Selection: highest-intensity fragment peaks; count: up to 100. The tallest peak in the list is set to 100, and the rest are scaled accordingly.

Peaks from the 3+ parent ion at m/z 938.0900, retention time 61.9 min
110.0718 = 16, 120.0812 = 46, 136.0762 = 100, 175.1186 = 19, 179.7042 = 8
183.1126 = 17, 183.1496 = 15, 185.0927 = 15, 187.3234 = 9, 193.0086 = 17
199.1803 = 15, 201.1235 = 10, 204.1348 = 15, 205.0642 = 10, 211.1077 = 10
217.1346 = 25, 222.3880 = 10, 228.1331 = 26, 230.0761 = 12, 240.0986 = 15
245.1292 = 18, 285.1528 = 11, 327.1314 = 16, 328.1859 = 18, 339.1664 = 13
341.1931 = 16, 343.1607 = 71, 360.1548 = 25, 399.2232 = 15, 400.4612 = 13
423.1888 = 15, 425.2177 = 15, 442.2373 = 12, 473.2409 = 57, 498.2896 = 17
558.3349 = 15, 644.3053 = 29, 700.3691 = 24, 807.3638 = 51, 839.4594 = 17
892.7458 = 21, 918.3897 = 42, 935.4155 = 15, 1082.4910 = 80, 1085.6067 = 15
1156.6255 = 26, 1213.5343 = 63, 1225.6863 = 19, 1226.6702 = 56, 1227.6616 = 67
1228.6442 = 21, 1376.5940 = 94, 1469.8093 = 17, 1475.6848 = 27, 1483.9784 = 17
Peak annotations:
y2 +GK	204.1348
y3 +H	341.1931
y4 +T	442.2373
y6 +DS	644.3053
y7 +Y	807.3638
y8 +Q	935.4155
y9 +F	1082.4910
y10 +M	1213.5343
y11 +Y	1376.5940
y12 +V	1475.6848
b2 +IN	228.1331
b3 +D	343.1607
b6 +PFI	700.3691
y4-NH3	425.2177
y8-NH3	918.3897
b2-NH3	211.1077
b4-NH3	423.1888
int. PF-CO	217.1346
int. ND	230.0761
int. PF	245.1292
int. NDP	327.1314
int. DPF	360.1548
int. DPFI	473.2409
imm H	110.0718
imm F	120.0812
imm Y	136.0762
Match: INDPFIDLN(+0.98)YMVYMFQYDSTHGK
Confidence in the match: 95%
Alternative assignments: none close
Precursor mass error: -2.8 ppm | Share of listed intensity explained: 63% | Cleavages seen: 13 of 22

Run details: Organism(s): Homo sapiens. Fragmentation method: HCD.